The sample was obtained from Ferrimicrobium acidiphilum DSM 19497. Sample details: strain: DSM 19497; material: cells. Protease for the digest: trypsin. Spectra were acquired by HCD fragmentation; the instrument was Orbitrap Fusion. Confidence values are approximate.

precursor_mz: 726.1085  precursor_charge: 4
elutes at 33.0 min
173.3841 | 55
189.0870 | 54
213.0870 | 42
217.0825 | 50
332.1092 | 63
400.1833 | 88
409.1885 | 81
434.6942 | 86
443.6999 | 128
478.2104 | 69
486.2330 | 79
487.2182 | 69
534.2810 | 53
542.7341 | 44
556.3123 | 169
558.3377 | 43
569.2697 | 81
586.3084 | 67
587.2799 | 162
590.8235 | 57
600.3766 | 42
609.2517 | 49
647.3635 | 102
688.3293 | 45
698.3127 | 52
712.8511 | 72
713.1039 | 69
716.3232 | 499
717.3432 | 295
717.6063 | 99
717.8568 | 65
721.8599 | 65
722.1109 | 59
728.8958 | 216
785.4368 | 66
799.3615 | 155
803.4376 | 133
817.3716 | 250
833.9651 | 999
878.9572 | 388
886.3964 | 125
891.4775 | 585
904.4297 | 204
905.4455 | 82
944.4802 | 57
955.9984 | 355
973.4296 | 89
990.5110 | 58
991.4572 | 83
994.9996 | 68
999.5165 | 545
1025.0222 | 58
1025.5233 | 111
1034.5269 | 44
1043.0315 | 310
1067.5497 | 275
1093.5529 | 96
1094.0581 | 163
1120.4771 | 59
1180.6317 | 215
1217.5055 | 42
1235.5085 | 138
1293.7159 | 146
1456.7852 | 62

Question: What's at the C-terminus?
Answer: Lysine [K].

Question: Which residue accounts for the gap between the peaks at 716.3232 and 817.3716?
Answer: The spacing comes out at 101.0484. That corresponds to threonine (T), residue mass 101.0477.

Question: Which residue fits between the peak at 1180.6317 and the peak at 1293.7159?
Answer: The peaks are 113.0842 apart, matching leucine or isoleucine (L/I) with residue mass 113.0841.

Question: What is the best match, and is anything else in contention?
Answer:
  EREATETSSEDPLYILYTSGTTGRPK (prob. 99%)

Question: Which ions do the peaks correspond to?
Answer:
189.0870  int(TS)
213.0870  int(DP)
217.0825  int(SE)
332.1092  int(SED)
400.1833  b7-H2O++
409.1885  b7++
443.6999  b8-H2O++
486.2330  b4
487.2182  b9-H2O++
534.2810  y10++
556.3123  y15+++
558.3377  y5
569.2697  b5-H2O
587.2799  b5
590.8235  y11++
600.3766  int(PLYIL)
609.2517  b11-H2O++
647.3635  y12++
688.3293  a6
698.3127  b6-H2O
716.3232  b6
721.8599  prec-NH3++++
722.1109  prec-NH3++++ 13C
728.8958  y13++
785.4368  y14++
799.3615  b7-H2O
803.4376  y8
817.3716  b7
833.9651  y15++
886.3964  b8-H2O
891.4775  y16++
955.9984  y17++
973.4296  b9-H2O
990.5110  y18-H2O++
999.5165  y18++
1034.5269  y19-NH3++
1043.0315  y19++
1067.5497  y10
1093.5529  y20++
1094.0581  y20++ 13C
1120.4771  b10
1180.6317  y11
1217.5055  b11-H2O
1235.5085  b11
1293.7159  y12
1456.7852  y13

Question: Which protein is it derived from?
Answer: Acetate--CoA ligase (acsA2, A0A0D8FRT3), residues 248 to 273.

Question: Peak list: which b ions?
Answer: b4, b5, b6, b7, b10 and b11.

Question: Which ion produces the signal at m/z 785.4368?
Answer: Ion y14++ is the peak at m/z 785.4368: the last 14 residues (LYILYTSGTTGRPK), charge 2+.